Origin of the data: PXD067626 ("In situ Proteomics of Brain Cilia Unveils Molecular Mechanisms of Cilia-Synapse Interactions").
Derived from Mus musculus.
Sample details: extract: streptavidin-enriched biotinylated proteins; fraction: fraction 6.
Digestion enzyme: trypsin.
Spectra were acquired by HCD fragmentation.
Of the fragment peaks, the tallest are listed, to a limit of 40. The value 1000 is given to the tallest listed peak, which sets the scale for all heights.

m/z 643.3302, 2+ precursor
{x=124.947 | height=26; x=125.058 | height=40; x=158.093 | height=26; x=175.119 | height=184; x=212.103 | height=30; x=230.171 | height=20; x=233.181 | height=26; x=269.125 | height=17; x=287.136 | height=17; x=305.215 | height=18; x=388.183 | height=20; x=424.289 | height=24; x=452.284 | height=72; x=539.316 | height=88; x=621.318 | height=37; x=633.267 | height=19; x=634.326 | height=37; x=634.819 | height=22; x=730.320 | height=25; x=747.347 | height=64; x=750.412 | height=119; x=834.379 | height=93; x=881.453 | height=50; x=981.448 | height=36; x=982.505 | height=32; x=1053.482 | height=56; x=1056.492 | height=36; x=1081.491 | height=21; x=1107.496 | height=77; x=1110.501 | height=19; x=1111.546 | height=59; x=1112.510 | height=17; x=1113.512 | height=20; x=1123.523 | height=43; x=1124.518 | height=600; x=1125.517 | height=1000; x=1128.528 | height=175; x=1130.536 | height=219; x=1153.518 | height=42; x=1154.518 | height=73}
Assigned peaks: 175.119 = y1+ +R, 747.347 = y6+, 834.379 = y7+ +S, 452.284 = b1+ +[TMTpro]-F, 539.316 = b2+ +S, 750.412 = b4+ +PN, 881.453 = b5+ +M, 982.505 = b6+ +T, 1111.546 = b7+ +E, 158.093 = y1-NH3+, 287.136 = y2-NH3+, 388.183 = y3-NH3+, 633.267 = y5-NH3+, 730.320 = y6-NH3+, 424.289 = a1+, 634.326 = parent-H2O++, 634.819 = parent-NH3++, 305.215 = tag ion
Peptide: [TMTpro]-FSPNMTER (0.99)
Formula: C49[13C]7H89N13[15N]2O17S
Precursor mass error: +0.1 ppm
Intensity explained: 27%
Cleavages seen: 6 of 7
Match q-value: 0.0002
Protein match: Phosphatidylinositol 4-kinase alpha (Pi4ka, E9Q3L2)
Residues: 2064-2071
Residues whose order the peaks leave open: P3-N4